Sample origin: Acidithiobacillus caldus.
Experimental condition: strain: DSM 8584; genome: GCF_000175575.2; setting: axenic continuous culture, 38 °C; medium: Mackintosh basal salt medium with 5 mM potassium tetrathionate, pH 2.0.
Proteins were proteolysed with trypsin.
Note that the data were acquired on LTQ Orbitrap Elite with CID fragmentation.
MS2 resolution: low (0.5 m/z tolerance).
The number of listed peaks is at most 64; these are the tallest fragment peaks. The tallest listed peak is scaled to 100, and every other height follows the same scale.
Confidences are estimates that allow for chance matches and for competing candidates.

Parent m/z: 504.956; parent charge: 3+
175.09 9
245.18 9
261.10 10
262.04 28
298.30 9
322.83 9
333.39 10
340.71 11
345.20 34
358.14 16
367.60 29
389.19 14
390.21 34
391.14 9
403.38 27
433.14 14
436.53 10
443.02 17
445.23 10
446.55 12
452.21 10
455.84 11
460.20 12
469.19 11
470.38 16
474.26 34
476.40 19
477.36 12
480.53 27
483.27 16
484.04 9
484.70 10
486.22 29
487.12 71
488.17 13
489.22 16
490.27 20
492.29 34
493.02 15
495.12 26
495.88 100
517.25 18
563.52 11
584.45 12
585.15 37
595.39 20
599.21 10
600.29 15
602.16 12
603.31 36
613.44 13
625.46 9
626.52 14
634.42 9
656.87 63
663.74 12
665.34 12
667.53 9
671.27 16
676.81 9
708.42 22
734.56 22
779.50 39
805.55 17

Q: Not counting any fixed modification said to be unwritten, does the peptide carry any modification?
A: No reportable modification.

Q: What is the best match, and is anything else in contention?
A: VTLIAPIAMEEGLR
Confidence in the match: high
Could also be: none

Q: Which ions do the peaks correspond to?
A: 175.09 [y1], 345.20 [y3], 474.26 [y4], 603.31 [y5], 403.38 [y7^2], 600.29 [y11^2], 656.87 [y12^2], 595.39 [b6], 708.42 [b7], 779.50 [b8], 390.21 [b8^2], 455.84 [b9^2], 585.15 [b11^2], 613.44 [b12^2], 470.38 [a5]